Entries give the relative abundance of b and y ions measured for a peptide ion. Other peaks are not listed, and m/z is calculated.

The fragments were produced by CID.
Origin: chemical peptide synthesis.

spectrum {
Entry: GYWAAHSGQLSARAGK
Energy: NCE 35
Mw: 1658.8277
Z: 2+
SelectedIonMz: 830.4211
  [275.171,3] = y3
  [407.171,14] = b3
  [431.272,7] = y4
  [444.257,1] = y9(2+)
  [478.208,16] = b4
  [502.310,12] = y5
  [536.254,1] = b10(2+)
  [549.246,20] = b5
  [556.302,16] = y11(2+)
  [589.342,30] = y6
  [591.821,14] = y12(2+)
  [615.289,3] = b12(2+)
  [627.339,29] = y13(2+)
  [686.305,45] = b6
  [693.339,22] = b13(2+)
  [702.426,29] = y7
  [720.379,50] = y14(2+)
  [757.368,49] = b15(2+)
  [773.337,37] = b7
  [830.358,1] = b8
  [830.484,1] = y8
  [887.506,57] = y9
  [958.417,17] = b9
  [974.538,100] = y10
  [1071.501,23] = b10
  [1111.597,85] = y11
  [1158.533,8] = b11
  [1182.634,36] = y12
  [1229.570,8] = b12
  [1253.671,15] = y13
  [1385.671,5] = b13
  [1439.750,1] = y14
  [1456.708,1] = b14
  [1513.729,2] = b15
}

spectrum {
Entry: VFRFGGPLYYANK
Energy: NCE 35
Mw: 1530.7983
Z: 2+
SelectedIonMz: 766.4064
  [247.144,1] = b2
  [261.156,14] = y2
  [332.193,16] = y3
  [381.208,1] = b7(2+)
  [386.205,2] = y6(2+)
  [403.245,11] = b3
  [437.750,2] = b8(2+)
  [463.243,1] = y8(2+)
  [491.753,1] = y9(2+)
  [495.256,35] = y4
  [519.282,7] = b9(2+)
  [550.314,5] = b4
  [565.287,1] = y10(2+)
  [600.814,6] = b10(2+)
  [607.335,9] = b5
  [636.332,6] = b11(2+)
  [643.338,6] = y11(2+)
  [658.320,23] = y5
  [664.357,13] = b6
  [693.354,5] = b12(2+)
  [716.872,10] = y12(2+)
  [761.409,1] = b7
  [771.404,1] = y6
  [868.456,8] = y7
  [874.493,47] = b8
  [925.478,6] = y8
  [982.499,9] = y9
  [1037.557,100] = b9
  [1129.568,18] = y10
  [1200.620,49] = b10
  [1271.657,59] = b11
  [1285.669,3] = y11
  [1385.700,27] = b12
  [1432.737,1] = y12
}

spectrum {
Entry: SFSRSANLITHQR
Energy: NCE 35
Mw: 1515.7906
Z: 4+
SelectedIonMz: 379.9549
  [147.417,1] = y3(3+)
  [152.092,1] = y2(2+)
  [175.119,1] = y1
  [181.100,1] = y4(3+)
  [218.794,1] = y5(3+)
  [220.622,1] = y3(2+)
  [235.108,6] = b2
  [239.624,1] = b4(2+)
  [256.489,1] = y6(3+)
  [271.146,2] = y4(2+)
  [283.140,1] = b5(2+)
  [294.503,1] = y7(3+)
  [318.182,1] = y8(3+)
  [318.659,1] = b6(2+)
  [322.140,1] = b3
  [327.688,3] = y5(2+)
  [347.193,1] = y9(3+)
  [375.680,1] = b7(2+)
  [384.230,1] = y6(2+)
  [399.227,1] = y10(3+)
  [405.547,1] = b11(3+)
  [428.237,100] = y11(3+)
  [432.222,2] = b8(2+)
  [440.236,1] = y3
  [441.251,6] = y7(2+)
  [448.234,1] = b12(3+)
  [477.260,11] = y12(3+)
  [520.286,2] = y9(2+)
  [539.288,1] = b10(2+)
  [541.284,4] = y4
  [565.273,1] = b5
  [598.336,1] = y10(2+)
  [636.310,1] = b6
  [654.368,1] = y5
  [715.387,1] = y12(2+)
  [750.353,1] = b7
}

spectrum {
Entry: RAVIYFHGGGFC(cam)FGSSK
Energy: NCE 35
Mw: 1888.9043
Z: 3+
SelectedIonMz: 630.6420
  [228.146,1] = b2
  [234.145,3] = y2
  [263.137,1] = y5(2+)
  [302.184,1] = b5(2+)
  [321.177,3] = y3
  [327.214,2] = b3
  [343.152,1] = y6(2+)
  [375.719,1] = b6(2+)
  [378.198,4] = y4
  [440.298,9] = b4
  [444.248,46] = b7(2+)
  [472.759,18] = b8(2+)
  [473.708,14] = y9(2+)
  [501.269,13] = b9(2+)
  [502.219,4] = y10(2+)
  [525.267,8] = y5
  [529.780,9] = b10(2+)
  [570.748,28] = y11(2+)
  [603.314,45] = b11(2+)
  [603.361,45] = b5
  [644.282,3] = y12(2+)
  [683.330,16] = b12(2+)
  [685.297,12] = y6
  [725.814,3] = y13(2+)
  [750.430,100] = b6
  [756.864,5] = b13(2+)
  [782.356,3] = y14(2+)
  [785.375,16] = b14(2+)
  [828.891,11] = b15(2+)
  [832.366,10] = y7
  [867.409,5] = y16(2+)
  [872.407,7] = b16(2+)
  [887.489,7] = b7
  [889.387,10] = y8
  [944.510,1] = b8
  [946.409,24] = y9
  [1001.532,2] = b9
  [1003.430,74] = y10
  [1058.553,1] = b10
  [1140.489,4] = y11
  [1205.621,1] = b11
  [1287.557,1] = y12
  [1365.652,1] = b12
  [1450.621,1] = y13
}

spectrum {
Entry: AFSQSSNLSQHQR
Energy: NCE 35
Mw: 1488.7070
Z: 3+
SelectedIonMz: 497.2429
  [175.119,1] = y1
  [219.113,7] = b2
  [220.622,1] = y3(2+)
  [284.651,1] = y4(2+)
  [303.178,1] = y2
  [306.145,1] = b3
  [328.167,1] = y5(2+)
  [384.709,1] = y6(2+)
  [434.203,1] = b4
  [440.236,1] = y3
  [441.731,1] = y7(2+)
  [521.235,1] = b5
  [528.763,9] = y9(2+)
  [568.295,1] = y4
  [592.792,8] = y10(2+)
  [594.276,1] = b11(2+)
  [608.267,1] = b6
  [636.308,100] = y11(2+)
  [655.327,1] = y5
  [658.305,1] = b12(2+)
  [709.842,2] = y12(2+)
  [722.310,1] = b7
  [768.411,1] = y6
  [835.394,1] = b8
  [882.454,1] = y7
  [922.427,1] = b9
  [969.486,1] = y8
  [1056.518,1] = y9
}

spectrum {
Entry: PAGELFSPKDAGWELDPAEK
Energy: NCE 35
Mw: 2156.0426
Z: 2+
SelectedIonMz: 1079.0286
  [347.193,2] = y3
  [355.161,5] = b4
  [444.245,82] = y4
  [468.245,5] = b5
  [557.282,1] = b11(2+)
  [558.272,1] = y10(2+)
  [559.272,7] = y5
  [615.314,10] = b6
  [672.356,8] = y6
  [679.833,1] = y12(2+)
  [702.346,9] = b7
  [728.359,3] = y13(2+)
  [743.354,1] = b14(2+)
  [771.875,2] = y14(2+)
  [799.398,2] = b8
  [799.896,2] = b15(2+)
  [801.399,8] = y7
  [845.410,3] = y15(2+)
  [857.410,10] = b16(2+)
  [901.952,9] = y16(2+)
  [905.936,2] = b17(2+)
  [927.493,6] = b9
  [941.455,3] = b18(2+)
  [987.478,5] = y8
  [994.984,10] = y18(2+)
  [1005.976,16] = b19(2+)
  [1030.502,4] = y19(2+)
  [1042.520,21] = b10
  [1044.500,10] = y9
  [1113.557,9] = b11
  [1115.537,24] = y10
  [1170.579,4] = b12
  [1230.564,10] = y11
  [1356.658,7] = b13
  [1358.659,5] = y12
  [1455.711,41] = y13
  [1485.701,11] = b14
  [1542.743,24] = y14
  [1598.785,12] = b15
  [1689.812,9] = y15
  [1713.812,100] = b16
  [1802.896,2] = y16
  [1810.865,1] = b17
  [1881.902,1] = b18
  [1931.938,1] = y17
}

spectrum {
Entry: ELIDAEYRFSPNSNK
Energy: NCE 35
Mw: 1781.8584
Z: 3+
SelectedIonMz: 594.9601
  [174.598,1] = y3(2+)
  [243.134,2] = b2
  [261.156,1] = y2
  [280.145,3] = y5(2+)
  [323.661,1] = y6(2+)
  [348.188,1] = y3
  [356.218,1] = b3
  [397.196,2] = y7(2+)
  [462.231,1] = y4
  [471.245,1] = b4
  [475.246,5] = y8(2+)
  [542.282,1] = b5
  [556.778,16] = y9(2+)
  [559.283,24] = y5
  [569.282,1] = b9(2+)
  [612.798,1] = b10(2+)
  [621.299,21] = y10(2+)
  [646.315,7] = y6
  [656.818,32] = y11(2+)
  [661.325,1] = b11(2+)
  [671.325,1] = b6
  [714.331,100] = y12(2+)
  [718.346,1] = b12(2+)
  [761.862,1] = b13(2+)
  [770.873,26] = y13(2+)
  [793.384,7] = y7
  [818.884,1] = b14(2+)
  [827.415,1] = y14(2+)
  [834.388,1] = b7
  [949.485,1] = y8
  [990.489,1] = b8
  [1112.548,1] = y9
  [1137.557,1] = b9
  [1224.589,1] = b10
  [1321.642,1] = b11
}

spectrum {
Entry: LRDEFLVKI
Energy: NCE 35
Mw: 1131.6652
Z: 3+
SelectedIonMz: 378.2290
  [132.102,4] = y1
  [180.136,3] = y3(2+)
  [193.113,1] = b3(2+)
  [236.678,36] = y4(2+)
  [257.635,6] = b4(2+)
  [260.197,7] = y2
  [270.192,2] = b2
  [310.213,16] = y5(2+)
  [331.169,52] = b5(2+)
  [359.265,100] = y3
  [374.734,1] = y6(2+)
  [385.219,4] = b3
  [387.711,30] = b6(2+)
  [432.247,1] = y7(2+)
  [437.245,4] = b7(2+)
  [472.349,75] = y4
  [501.293,6] = b8(2+)
  [510.298,4] = y8(2+)
  [514.262,23] = b4
  [619.418,4] = y5
  [661.330,34] = b5
  [774.414,3] = b6
  [873.483,2] = b7
}